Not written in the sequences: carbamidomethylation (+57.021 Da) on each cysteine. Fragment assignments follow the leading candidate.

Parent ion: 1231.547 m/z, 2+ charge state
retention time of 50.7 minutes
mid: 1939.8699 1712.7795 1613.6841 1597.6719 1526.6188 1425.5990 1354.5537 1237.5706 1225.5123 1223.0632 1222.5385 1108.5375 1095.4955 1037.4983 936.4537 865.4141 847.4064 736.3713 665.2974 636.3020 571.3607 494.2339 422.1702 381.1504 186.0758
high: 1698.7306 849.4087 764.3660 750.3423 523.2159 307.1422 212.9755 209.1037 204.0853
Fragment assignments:
307.1422	y(2)
209.1037	b(2)
764.3660	b(8)
523.2159	y(4)
750.3423	y(6)
1698.7306	y(15)
849.4087	y(7)
1613.6841	b(16)
494.2339	b(5)
422.1702	y(3)
1237.5706	b(13)
381.1504	b(4)
1597.6719	y(14)
1526.6188	y(13)
665.2974	b(7)
865.4141	b(9)
1939.8699	b(19)
1425.5990	y(12)
1037.4983	b(11)
936.4537	b(10)
736.3713	a(8)
847.4064	b(9)-H2O
636.3020	y(5)
1225.5123	y(10)
1354.5537	y(11)
1222.5385	prec-H2O^2
1108.5375	b(12)
Rank 1: HAGDLGNVTATAETCDVNITDCK 99%
PTMs: only the fixed ones
Chemical formula: C98H160N30O40S2
Share of listed intensity explained: 83%
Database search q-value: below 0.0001
Precursor neutral mass: 2461.079 Da

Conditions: Organism of origin: Dreissena polymorpha. Protease for the digest: trypsin. The instrument was Q Exactive.